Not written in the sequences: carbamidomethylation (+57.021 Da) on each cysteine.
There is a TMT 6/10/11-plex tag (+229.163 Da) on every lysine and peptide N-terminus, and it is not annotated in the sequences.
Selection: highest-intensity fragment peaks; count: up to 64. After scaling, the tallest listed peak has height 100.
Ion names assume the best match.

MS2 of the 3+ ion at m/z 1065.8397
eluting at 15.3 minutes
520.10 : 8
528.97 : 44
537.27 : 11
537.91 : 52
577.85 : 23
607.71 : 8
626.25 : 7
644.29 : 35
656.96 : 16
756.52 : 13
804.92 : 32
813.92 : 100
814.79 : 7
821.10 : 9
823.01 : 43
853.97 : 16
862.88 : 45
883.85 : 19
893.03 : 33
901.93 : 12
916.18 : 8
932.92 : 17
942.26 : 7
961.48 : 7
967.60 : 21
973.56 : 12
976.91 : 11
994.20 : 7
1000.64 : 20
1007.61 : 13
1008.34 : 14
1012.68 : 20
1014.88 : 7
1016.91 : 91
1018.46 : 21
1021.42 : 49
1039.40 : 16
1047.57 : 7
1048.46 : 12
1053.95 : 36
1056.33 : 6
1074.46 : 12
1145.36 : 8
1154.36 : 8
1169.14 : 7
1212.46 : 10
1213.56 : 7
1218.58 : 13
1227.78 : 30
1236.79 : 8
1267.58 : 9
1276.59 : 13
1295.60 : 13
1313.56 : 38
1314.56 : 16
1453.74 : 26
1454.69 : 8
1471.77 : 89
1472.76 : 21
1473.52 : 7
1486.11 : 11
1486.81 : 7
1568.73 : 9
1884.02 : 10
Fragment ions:
644.29	y6
973.56	y10
1074.46	y11
537.91	y11^2
1145.36	y12
1313.56	y14
1471.77	y16
1884.02	y20
1021.42	y22^2
1039.40	b4
1154.36	b5
577.85	b5^2
862.88	b11^2
1169.14	b19^2
1212.46	b20^2
626.25	y6-18
1568.73	y17-18
528.97	b5-98^2
607.71	b7-98^2
756.52	b10-98^2
813.92	b11-98^2
893.03	b13-98^2
932.92	b13-18^2
976.91	b15-98^2
1016.91	b15-18^2
1227.78	b21-98^2
1267.58	b21-18^2
883.85	b22^3 or b23-98^3
1012.68	b16-98^2 or y22-18^2
1276.59	b21^2 or b22-98^2
1295.60	b7-17 or y14-18
1314.56	y14 13C
1472.76	y16 13C
Peptide: RKS[Phospho]EDGTPAEDGTPAATGGSQPPSMGR, high, 95%
Formula: C122[13C]8H214N37[15N]2O50PS | Calculated monoisotopic mass: 3194.5069 Da | Precursor error: -3.0 ppm | Share of listed intensity explained: 68% | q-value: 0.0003 | From protein: Myb-binding protein 1A (MYBBP1A, Q9BQG0) | Position in protein: 1184-1210 | Neutral mass: 3194.497 Da | Residues whose order the peaks leave open: R1-E4, G6-T7, P8-D11, G12-T13, P14-A15, P22-R27

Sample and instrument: Derived from Homo sapiens. Conditions of this sample: strain: HEK293T; material: cells; extract: phosphopeptide enrichment (Fe-NTA); fraction: 4. The protease used was trypsin. How were the spectra acquired? On Orbitrap Fusion Lumos, using CID. Fragments were measured at unit resolution, so match them within 0.5 m/z.